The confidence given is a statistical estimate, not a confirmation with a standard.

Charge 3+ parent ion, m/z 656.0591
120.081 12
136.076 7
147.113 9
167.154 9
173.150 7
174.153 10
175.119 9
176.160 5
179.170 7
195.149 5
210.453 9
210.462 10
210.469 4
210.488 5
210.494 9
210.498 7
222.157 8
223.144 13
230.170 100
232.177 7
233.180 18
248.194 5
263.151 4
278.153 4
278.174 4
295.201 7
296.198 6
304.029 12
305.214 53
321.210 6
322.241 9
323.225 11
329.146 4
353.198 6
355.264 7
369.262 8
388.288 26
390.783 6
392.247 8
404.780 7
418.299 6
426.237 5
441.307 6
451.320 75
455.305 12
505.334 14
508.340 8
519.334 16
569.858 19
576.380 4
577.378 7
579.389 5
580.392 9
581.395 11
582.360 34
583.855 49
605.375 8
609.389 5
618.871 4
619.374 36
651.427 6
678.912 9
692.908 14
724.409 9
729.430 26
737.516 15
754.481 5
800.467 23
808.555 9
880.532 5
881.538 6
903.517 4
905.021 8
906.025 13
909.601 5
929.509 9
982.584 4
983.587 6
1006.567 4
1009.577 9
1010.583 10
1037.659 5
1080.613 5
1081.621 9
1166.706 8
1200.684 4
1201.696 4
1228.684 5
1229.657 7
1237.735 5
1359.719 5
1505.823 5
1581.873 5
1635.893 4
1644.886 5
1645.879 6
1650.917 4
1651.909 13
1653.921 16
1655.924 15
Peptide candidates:
1. [+304.2071]-K[+304.2071]ATQEAFMK[+304.2071] - high, 99%
Modified residues: a TMTpro tag on the N-terminus, a TMTpro tag on K1 and a TMTpro tag on K9
Monoisotopic mass: 1965.1539 Da
Mass error: +0.8 ppm
Explained intensity: 39%
Bonds covered: 8 of 8
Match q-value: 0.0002
Protein match: Fructose-bisphosphate aldolase B (Aldob, P00884)
Protein positions: 322-330
Observed mass: 1965.155 Da
Fragment assignments:
imm F 120.081
cleaved tag 305.214
internal QEA 329.146
b1^2 369.262
b2^2 404.780
y1 451.320
b3^2 455.305
b4^2 519.334
y2 582.360
b5^2 583.855
b6^2 619.374
b7^2 692.908
y3 729.430
b1 737.516
y4 800.467
b2 808.555
b3 909.601
y5 929.509
parent^2 983.587
b4 1037.659
b5 1166.706
y8 1229.657
b6 1237.735

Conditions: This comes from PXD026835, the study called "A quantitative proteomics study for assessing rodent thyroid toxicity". Sample from Rattus norvegicus. The sample: strain: Wistar (RjHan:WI), male; material: liver; fraction: 1. The proteins underwent trypsin digestion. Acquired on Q Exactive HF with HCD.